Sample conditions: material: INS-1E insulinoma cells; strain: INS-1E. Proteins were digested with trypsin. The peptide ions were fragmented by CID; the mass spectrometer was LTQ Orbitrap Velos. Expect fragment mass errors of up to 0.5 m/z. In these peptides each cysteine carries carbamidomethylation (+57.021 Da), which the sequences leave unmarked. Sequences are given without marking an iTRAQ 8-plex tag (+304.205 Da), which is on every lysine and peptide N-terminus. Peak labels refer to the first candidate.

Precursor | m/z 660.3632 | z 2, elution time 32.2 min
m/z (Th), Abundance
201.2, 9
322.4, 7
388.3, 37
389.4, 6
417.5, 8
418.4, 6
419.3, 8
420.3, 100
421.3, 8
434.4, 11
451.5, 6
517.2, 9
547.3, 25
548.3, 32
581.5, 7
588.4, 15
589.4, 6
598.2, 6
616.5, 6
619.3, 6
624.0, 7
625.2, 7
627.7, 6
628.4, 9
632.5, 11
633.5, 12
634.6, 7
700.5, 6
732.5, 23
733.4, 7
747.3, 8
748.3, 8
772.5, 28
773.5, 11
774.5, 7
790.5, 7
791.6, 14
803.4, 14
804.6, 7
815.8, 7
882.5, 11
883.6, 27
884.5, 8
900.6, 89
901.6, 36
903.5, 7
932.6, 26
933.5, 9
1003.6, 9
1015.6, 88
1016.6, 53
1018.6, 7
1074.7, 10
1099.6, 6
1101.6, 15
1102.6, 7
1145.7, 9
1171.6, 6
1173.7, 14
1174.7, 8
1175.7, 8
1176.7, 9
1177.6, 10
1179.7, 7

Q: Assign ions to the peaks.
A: y4 = 388.3, y5 = 517.2, y6 = 588.4, y8 = 772.5, y9 = 900.6, b1 = 420.3, b2 = 548.3, b4 = 732.5, b5 = 803.4, b6 = 932.6, b7 = 1003.6, b8 = 1074.7, b9 = 1145.7, y9-18 = 882.5, y9-17 = 883.6, a3 = 633.5, y4 iso1 = 389.4, b1 iso1 = 421.3, y6 iso1 = 589.4, b4 iso1 = 733.4, y8 iso1 = 773.5, b5 iso1 = 804.6, y9-17 iso1 = 884.5, y9 iso1 = 901.6, b6 iso1 = 933.5

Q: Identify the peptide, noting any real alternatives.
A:
1. DQLAAEAAAR: almost certain, 99%

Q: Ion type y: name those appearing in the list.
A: y4, y5, y6, y8 and y9.